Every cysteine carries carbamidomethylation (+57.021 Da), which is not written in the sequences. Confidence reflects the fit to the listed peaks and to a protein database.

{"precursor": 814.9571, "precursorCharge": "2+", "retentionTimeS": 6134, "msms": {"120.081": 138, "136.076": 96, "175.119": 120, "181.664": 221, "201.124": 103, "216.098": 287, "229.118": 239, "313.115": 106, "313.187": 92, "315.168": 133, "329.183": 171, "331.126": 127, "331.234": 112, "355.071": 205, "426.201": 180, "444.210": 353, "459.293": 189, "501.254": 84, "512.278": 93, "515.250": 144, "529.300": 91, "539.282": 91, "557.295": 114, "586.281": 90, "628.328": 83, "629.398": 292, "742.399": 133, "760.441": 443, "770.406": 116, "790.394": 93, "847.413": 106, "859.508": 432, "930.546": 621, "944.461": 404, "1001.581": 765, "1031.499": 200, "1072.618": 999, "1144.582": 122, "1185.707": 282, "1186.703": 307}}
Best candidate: LDSQLAAAVMGIQAIK (0.99)
Molecular formula: C71H125N19O22S
Calculated mass: 1627.8967 Da
Error: +1.8 ppm
Intensity explained: 73%
Backbone bonds with an ion: 10 of 15
Measured neutral mass: 1627.900 Da
Matched peaks:
1072.618 → y11
1001.581 → y10
930.546 → y9
760.441 → y7
859.508 → y8
444.210 → b4
1186.703 → y12+i
629.398 → y6
216.098 → int(SQ)
1185.707 → y12
229.118 → b2
459.293 → y4
426.201 → b4-H2O
329.183 → int(SQL)
331.126 → int(DSQ)
770.406 → b8
557.295 → b5
331.234 → y3
313.115 → int(DSQ-H2O)
201.124 → a2
313.187 → int(QLA)
539.282 → b5-H2O
529.300 → a5
628.328 → b6

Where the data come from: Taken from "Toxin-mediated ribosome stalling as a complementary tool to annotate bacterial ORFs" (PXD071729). The material is from Mycobacterium tuberculosis H37Rv. Proteolysis: trypsin. Acquired on Orbitrap Eclipse.